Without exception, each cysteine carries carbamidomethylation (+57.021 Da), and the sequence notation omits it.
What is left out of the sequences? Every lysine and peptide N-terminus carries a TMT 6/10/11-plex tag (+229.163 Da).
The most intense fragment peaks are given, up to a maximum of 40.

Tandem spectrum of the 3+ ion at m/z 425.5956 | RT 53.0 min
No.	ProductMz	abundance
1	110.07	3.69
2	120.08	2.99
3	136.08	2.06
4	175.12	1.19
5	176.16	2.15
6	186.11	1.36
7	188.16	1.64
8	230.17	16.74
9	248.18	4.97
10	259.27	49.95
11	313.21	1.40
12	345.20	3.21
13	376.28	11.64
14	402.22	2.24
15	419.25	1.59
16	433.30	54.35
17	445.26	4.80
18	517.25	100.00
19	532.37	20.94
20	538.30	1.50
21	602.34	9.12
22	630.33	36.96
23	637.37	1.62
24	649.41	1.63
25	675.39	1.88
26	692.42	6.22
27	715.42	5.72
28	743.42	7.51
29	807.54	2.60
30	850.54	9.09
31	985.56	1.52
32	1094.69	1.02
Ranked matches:
* DGDLLVGK, high
Mods: only the fixed ones
Chemical formula: C51[13C]8H101N11[15N]2O17
Calculated mass: 1273.7647 Da
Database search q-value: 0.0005
From protein: DNA-directed RNA polymerase subunit beta (rpoB, P37870)
Measured neutral mass: 1273.765 Da
Residues whose order the peaks leave open: none
Matched peaks: 230.17 -> tag ion, 345.20 -> b1, 376.28 -> y1, 402.22 -> b2, 433.30 -> y2, 517.25 -> b3, 532.37 -> y3, 602.34 -> a4, 630.33 -> b4, 715.42 -> a5, 743.42 -> b5

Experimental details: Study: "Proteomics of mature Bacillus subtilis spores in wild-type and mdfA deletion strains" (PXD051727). Sample: Bacillus subtilis PY79. enzyme=trypsin. Instrument = Orbitrap Fusion.